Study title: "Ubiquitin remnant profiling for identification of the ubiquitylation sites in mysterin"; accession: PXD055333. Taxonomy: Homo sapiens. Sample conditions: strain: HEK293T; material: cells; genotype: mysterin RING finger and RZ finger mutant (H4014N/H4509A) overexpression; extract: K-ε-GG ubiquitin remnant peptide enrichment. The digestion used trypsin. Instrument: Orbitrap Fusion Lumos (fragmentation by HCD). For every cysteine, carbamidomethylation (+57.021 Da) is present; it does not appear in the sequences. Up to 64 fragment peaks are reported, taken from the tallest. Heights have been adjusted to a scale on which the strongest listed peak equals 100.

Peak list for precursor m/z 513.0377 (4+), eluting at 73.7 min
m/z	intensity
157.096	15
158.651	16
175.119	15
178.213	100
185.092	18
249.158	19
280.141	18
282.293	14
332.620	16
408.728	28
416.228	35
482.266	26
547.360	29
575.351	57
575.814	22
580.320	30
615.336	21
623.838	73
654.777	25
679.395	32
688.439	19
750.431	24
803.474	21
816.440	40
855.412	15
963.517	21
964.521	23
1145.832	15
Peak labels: 157.096 PS-CO internal, 175.119 y1, 185.092 PS internal, 408.728 y5^2+, 416.228 y9^3+, 482.266 y6^2+, 547.360 a5, 575.351 b5, 580.320 y3, 623.838 y9^2+, 679.395 y4, 688.439 b6, 803.474 b7, 816.440 y5, 963.517 y6, 964.521 y6 13C
Peptide: KLYGLLDPSVFHVK(gg)YR [99%]
Chemical formula: C97H149N25O24
Calculated mass: 2048.1207 Da
Error: +0.5 ppm
Bonds covered: 8 of 15
Protein match: Nucleolar complex protein 4 homolog (NOC4L, Q9BVI4)
Taxon: Homo sapiens